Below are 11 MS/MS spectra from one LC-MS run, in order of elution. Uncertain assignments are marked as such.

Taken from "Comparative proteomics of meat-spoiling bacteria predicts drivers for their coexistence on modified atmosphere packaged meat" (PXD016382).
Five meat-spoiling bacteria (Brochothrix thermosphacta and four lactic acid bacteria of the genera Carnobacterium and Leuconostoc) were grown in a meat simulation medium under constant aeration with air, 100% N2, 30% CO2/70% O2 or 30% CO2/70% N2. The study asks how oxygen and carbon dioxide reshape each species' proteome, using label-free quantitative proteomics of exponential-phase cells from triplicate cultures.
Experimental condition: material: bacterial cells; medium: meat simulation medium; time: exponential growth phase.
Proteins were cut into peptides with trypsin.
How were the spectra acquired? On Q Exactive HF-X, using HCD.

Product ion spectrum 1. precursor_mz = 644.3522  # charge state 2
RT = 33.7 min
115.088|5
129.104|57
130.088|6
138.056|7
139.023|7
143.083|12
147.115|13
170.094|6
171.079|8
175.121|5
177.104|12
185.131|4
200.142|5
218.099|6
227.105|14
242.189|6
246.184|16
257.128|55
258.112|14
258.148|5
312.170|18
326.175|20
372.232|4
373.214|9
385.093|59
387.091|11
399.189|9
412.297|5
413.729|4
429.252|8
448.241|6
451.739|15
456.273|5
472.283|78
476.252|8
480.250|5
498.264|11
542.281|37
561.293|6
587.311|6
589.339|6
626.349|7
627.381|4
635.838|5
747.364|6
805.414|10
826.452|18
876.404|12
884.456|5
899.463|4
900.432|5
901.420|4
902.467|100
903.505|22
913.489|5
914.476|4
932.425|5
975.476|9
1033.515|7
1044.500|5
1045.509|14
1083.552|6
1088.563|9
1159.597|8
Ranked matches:
1. KALVEADGDLEK (90%)
Precursor neutral mass: 1286.690 Da; Residues the ladder does not order: A6-D7, G8-D9, L10-E11
Fragment matches: 129.104 y1-H2O, 147.115 y1, 876.404 y8, 498.264 b10-NH3²⁺, 975.476 y9, 1088.563 y10, 1159.597 y11, 561.293 y5, 747.364 y7, 130.088 y1-NH3, 200.142 b2, 258.148 y2-H2O, 635.838 parent-NH3²⁺, 412.297 b4, 899.463 b9
Probable co-eluting peptide: AANMPSELSGGQK [z=2] - 143.083 b2, 257.128 b3, 476.252 y5, 589.339 y6, 805.414 y8, 901.420 b9, 902.467 y9, 1033.515 y10

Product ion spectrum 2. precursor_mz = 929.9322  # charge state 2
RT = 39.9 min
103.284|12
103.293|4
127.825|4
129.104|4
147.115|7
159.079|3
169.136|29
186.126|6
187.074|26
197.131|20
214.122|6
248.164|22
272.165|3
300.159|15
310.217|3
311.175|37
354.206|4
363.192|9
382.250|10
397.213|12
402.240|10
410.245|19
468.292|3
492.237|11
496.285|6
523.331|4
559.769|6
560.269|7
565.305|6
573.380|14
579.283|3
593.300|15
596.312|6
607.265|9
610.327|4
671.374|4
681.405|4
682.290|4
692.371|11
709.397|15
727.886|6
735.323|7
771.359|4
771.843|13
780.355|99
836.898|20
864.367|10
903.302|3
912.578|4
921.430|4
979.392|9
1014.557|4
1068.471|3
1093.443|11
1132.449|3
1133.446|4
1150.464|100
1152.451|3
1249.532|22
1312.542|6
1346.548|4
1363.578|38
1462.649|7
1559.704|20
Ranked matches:
1. GELPVNVGNDEQDEDTK (99%)
Precursor neutral mass: 1857.850 Da; Residues the ladder does not order: G1-E2
Fragment matches: 1150.464 y10, 780.355 y14²⁺, 1363.578 y12, 311.175 int(PVN), 169.136 int(PV-CO), 187.074 b2, 1249.532 y11, 248.164 y2, 197.131 int(PV), 1559.704 y14, 836.898 y15²⁺, 410.245 int(PVNV), 709.397 b7, 300.159 b3, 593.300 b6-NH3, 771.843 y14-NH3²⁺, 397.213 b4, 692.371 b7-NH3, 1093.443 y9, 492.237 y4, 864.367 y7, 363.192 y3, 607.265 y5, 979.392 y8, 1462.649 y13, 735.323 y6, 147.115 y1, 186.126 int(VN-CO), 496.285 b5, 214.122 int(VN), 1133.446 y10-NH3, 610.327 b6, 682.290 y12²⁺, 129.104 y1-H2O, 1346.548 y12-NH3, 681.405 a7, 1132.449 y10-H2O, 272.165 a3, 159.079 a2, 310.217 int(LPV)

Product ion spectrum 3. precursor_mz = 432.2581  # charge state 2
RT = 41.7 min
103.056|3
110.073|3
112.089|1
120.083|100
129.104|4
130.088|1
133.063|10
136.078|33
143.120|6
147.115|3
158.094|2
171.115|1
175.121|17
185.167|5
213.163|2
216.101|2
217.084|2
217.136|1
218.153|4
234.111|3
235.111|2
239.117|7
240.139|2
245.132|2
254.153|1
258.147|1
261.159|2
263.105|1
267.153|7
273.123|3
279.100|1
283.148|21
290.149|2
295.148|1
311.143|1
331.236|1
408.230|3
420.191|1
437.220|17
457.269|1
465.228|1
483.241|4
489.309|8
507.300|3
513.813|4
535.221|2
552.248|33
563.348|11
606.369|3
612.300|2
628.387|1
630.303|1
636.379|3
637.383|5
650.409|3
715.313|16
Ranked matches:
1. GSIVVFNK (99%)
Precursor neutral mass: 862.502 Da; Residues the ladder does not order: G1-I3
Fragment matches: 120.083 F immonium, 129.104 y1-H2O, 507.300 y4, 606.369 y5, 147.115 y1, 408.230 y3, 261.159 y2, 240.139 b3-H2O, 254.153 y4²⁺, 258.147 b3, 130.088 y1-NH3

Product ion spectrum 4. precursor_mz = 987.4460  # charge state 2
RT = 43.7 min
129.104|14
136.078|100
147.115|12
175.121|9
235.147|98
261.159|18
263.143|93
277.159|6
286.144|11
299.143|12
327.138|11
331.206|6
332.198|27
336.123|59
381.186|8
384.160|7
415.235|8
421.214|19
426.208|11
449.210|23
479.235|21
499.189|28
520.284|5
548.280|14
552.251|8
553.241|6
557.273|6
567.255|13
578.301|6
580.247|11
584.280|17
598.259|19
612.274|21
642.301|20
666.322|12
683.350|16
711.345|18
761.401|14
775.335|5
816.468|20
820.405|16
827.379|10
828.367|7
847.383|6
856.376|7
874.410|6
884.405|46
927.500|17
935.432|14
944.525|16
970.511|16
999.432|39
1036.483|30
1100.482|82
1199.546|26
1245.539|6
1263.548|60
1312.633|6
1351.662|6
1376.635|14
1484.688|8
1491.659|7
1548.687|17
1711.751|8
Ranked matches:
1. VYYGDLYTDGGQYM[+15.9949]ANK (99%)
Precursor neutral mass: 1972.877 Da; Residues the ladder does not order: V1-Y2, G11-Q12
Fragment matches: 136.078 Y immonium, 235.147 a2, 263.143 b2, 1100.482 y10, 1263.548 y11, 336.123 int(YGD), 884.405 y8, 999.432 y9, 1036.483 y10-CH4SO, 499.189 int(YYGD), 332.198 y3, 1199.546 y11-CH4SO, 449.210 int(YGDL), 479.235 y4, 642.301 y5, 598.259 b5, 261.159 y2, 711.345 b6, 1548.687 y14, 683.350 a6, 820.405 y8-CH4SO, 1376.635 y12, 935.432 y9-CH4SO, 129.104 y1-H2O, 299.143 int(YY-CO), 147.115 y1, 580.247 b5-H2O, 286.144 int(GDL), 426.208 b3, 327.138 int(YY), 827.379 y7, 1484.688 y14-CH4SO, 415.235 y4-CH4SO, 1711.751 y15, 384.160 int(YYG), 1491.659 y13, 856.376 y15²⁺, 578.301 y5-CH4SO, 874.410 b7, 1245.539 y11-H2O, 277.159 int(LY), 1312.633 y12-CH4SO

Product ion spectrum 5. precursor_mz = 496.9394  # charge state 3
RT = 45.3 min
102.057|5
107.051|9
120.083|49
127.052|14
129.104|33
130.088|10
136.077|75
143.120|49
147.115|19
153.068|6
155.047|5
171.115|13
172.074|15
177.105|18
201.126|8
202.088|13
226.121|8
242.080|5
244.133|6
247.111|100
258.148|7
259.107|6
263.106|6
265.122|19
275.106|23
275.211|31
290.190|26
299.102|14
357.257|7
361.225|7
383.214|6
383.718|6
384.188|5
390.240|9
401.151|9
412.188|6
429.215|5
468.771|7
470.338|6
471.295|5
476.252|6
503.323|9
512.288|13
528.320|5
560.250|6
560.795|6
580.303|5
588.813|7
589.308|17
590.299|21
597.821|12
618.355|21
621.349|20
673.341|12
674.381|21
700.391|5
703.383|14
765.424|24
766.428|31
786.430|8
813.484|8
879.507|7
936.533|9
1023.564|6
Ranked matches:
1. KNADMLIINDVSR (90%)
Precursor neutral mass: 1487.796 Da; Residues the ladder does not order: K1-D4, V11-R13
Fragment matches: 590.299 y5, 703.383 y6, 673.341 b6, 226.121 b2-NH3, 786.430 b7, 361.225 y3, 476.252 y4, 412.188 b4-NH3, 560.250 b5, 429.215 b4

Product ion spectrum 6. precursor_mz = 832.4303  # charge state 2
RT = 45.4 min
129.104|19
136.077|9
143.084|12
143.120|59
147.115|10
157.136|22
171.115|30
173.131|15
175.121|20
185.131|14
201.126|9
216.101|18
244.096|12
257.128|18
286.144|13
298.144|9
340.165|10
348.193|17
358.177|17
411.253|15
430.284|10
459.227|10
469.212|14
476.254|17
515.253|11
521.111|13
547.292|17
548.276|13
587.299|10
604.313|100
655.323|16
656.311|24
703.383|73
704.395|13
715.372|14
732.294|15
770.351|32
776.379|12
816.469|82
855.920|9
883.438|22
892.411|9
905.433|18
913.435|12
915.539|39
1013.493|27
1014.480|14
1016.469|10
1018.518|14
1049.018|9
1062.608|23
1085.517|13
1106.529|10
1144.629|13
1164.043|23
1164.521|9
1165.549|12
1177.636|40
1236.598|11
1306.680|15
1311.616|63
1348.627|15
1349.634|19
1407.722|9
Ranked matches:
1. AANTEDFVIVGAQNSK (99%)
Precursor neutral mass: 1662.846 Da; Residues the ladder does not order: N14-S15
Fragment matches: 604.313 y6, 816.469 y8, 703.383 y7, 1177.636 y11, 915.539 y9, 1062.608 y10, 129.104 y1-H2O, 216.101 int(NT), 257.128 b3, 348.193 y3, 476.254 y4, 358.177 b4, 547.292 y5, 1306.680 y12, 732.294 b7-NH3, 469.212 b5-H2O, 143.084 b2, 459.227 y4-NH3, 340.165 b4-H2O, 147.115 y1, 1407.722 y13
Probable co-eluting peptide: AVDNASIDGDKVPEAMIDEDVHR [z=3] - 171.115 b2, 175.121 y1, 286.144 b3, 411.253 y3, 655.323 y5, 770.351 y6, 883.438 y7, 1014.480 y8, 1085.517 y9, 1311.616 y11

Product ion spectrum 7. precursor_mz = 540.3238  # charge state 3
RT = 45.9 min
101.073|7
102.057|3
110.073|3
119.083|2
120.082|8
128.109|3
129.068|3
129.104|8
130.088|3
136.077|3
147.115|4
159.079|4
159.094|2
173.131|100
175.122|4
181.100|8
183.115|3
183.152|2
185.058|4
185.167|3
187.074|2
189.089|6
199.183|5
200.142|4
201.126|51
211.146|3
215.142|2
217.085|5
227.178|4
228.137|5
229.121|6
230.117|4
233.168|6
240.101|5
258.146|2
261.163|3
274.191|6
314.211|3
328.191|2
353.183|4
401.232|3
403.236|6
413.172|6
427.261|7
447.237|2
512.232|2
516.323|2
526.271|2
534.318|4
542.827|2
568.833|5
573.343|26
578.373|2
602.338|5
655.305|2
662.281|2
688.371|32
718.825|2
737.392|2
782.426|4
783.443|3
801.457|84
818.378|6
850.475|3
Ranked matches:
1. QQLILLQHQLEQK (90%)
Precursor neutral mass: 1617.950 Da; Residues the ladder does not order: Q1-I4, L5-Q7, H8-Q12
Fragment matches: 101.073 a1, 240.101 b2-NH3, 568.833 y9²⁺, 147.115 y1, 353.183 b3-NH3, 534.318 parent-H2O³⁺, 782.426 y6, 110.073 H immonium, 102.057 E immonium, 130.088 y1-NH3, 258.146 y2-NH3, 542.827 b9-H2O²⁺, 578.373 b5-H2O

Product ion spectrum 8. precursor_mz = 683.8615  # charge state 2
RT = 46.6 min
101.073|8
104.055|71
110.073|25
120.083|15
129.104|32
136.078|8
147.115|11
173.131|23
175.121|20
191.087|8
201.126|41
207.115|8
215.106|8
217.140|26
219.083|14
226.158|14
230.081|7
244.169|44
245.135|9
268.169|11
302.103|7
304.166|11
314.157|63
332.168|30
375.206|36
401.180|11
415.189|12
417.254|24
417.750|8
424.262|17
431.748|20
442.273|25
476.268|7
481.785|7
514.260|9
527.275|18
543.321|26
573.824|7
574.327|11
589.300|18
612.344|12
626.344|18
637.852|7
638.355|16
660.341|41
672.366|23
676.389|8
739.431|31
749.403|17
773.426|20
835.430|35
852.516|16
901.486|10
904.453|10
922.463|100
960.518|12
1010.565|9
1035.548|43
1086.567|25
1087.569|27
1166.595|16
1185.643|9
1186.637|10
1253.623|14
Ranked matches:
1. LSMLSYETPTPK (99%)
Precursor neutral mass: 1365.708 Da; Residues the ladder does not order: P9-T10
Fragment matches: 922.463 y8, 104.055 M immonium, 314.157 b3-H2O, 244.169 y2, 1035.548 y9, 201.126 b2, 835.430 y7, 129.104 y1-H2O, 332.168 b3, 543.321 y5, 217.140 int(ML-CO), 442.273 y4, 173.131 a2, 672.366 y6, 424.262 y4-H2O, 1166.595 y10, 219.083 int(SM), 1253.623 y11, 147.115 y1, 904.453 y8-H2O, 245.135 int(ML), 136.078 Y immonium, 191.087 int(SM-CO)
Probable co-eluting peptide: KPDLSAHLVGQQIAGDLER [z=3] - 175.121 y1, 226.158 b2, 304.166 y2, 417.254 y3, 589.300 y5, 612.344 b6, 660.341 y6, 749.403 b7, 773.426 y7, 901.486 y8, 1086.567 y10, 1185.643 y11

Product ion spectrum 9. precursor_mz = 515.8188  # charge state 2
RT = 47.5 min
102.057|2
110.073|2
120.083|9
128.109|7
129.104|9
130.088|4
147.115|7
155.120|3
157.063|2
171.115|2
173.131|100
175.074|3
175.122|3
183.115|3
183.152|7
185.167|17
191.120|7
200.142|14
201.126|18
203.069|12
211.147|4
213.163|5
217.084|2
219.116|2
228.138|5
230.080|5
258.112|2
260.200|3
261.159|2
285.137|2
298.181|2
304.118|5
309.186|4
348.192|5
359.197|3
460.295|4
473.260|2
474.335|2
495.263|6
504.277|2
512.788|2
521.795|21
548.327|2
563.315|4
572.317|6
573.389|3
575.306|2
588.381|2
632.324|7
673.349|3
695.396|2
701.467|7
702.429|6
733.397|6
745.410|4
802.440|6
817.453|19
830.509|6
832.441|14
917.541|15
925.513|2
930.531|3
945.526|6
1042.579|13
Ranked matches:
1. ISELNTLIK (99%)
Precursor neutral mass: 1029.623 Da; Residues the ladder does not order: T6-L7
Fragment matches: 173.131 a2, 201.126 b2, 917.541 y8, 129.104 y1-H2O, 147.115 y1, 701.467 y6, 830.509 y7, 130.088 y1-NH3, 183.115 b2-H2O, 260.200 y2, 588.381 y5, 102.057 E immonium, 474.335 y4
Probable co-eluting peptide: SISDTPLSLHFSNK [z=3] - 261.159 y2, 348.192 y3, 495.263 y4, 632.324 y5, 745.410 y6, 832.441 y7, 945.526 y8, 1042.579 y9

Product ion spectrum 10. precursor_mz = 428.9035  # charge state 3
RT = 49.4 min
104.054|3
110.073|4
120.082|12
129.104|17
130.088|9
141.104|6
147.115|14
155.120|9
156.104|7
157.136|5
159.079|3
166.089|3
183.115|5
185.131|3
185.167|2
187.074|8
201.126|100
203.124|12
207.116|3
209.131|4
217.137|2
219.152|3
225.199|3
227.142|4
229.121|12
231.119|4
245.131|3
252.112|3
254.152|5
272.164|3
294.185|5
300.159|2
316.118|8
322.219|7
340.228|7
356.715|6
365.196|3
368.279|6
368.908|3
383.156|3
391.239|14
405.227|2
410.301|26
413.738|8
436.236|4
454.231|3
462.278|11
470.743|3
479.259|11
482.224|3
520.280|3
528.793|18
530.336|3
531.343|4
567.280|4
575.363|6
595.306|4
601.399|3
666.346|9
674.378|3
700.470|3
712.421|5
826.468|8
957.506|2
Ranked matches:
1. DIVMNHLAPFK (99%)
Precursor neutral mass: 1283.689 Da; Residues the ladder does not order: D1-I2
Fragment matches: 201.126 a2, 528.793 y9²⁺, 129.104 y1-H2O, 147.115 y1, 391.239 y3, 229.121 b2, 120.082 F immonium, 203.124 int(VM-CO), 479.259 y8²⁺, 462.278 y4, 130.088 y1-NH3, 413.738 y7²⁺, 826.468 y7, 356.715 y6²⁺, 575.363 y5, 712.421 y6, 294.185 y2, 157.136 int(LA-CO), 231.119 int(VM), 110.073 H immonium, 436.236 int(NHLA), 482.224 int(VMNH), 520.280 y9-NH3²⁺, 470.743 y8-NH3²⁺, 185.131 int(LA), 252.112 int(NH), 245.131 int(PF), 383.156 int(MNH), 104.054 M immonium, 365.196 int(NHL), 217.137 int(PF-CO), 957.506 y8, 405.227 y7-NH3²⁺

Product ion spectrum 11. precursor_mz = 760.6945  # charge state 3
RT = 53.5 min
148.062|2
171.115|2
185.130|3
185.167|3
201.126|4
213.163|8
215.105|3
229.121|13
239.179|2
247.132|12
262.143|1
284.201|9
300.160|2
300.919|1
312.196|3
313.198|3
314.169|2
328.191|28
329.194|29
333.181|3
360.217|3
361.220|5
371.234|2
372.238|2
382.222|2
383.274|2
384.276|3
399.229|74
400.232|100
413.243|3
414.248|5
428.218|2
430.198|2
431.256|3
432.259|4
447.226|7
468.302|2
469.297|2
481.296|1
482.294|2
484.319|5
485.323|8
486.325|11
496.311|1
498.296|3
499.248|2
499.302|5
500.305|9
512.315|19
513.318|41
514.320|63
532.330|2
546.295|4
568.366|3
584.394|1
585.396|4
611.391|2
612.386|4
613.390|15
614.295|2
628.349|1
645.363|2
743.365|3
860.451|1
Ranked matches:
1. EVDHGFEFYAPQTMIAPDGR (50%)
2. something else (50%)
Precursor neutral mass: 2279.062 Da
Fragment matches: 229.121 b2, 201.126 a2, 628.349 y6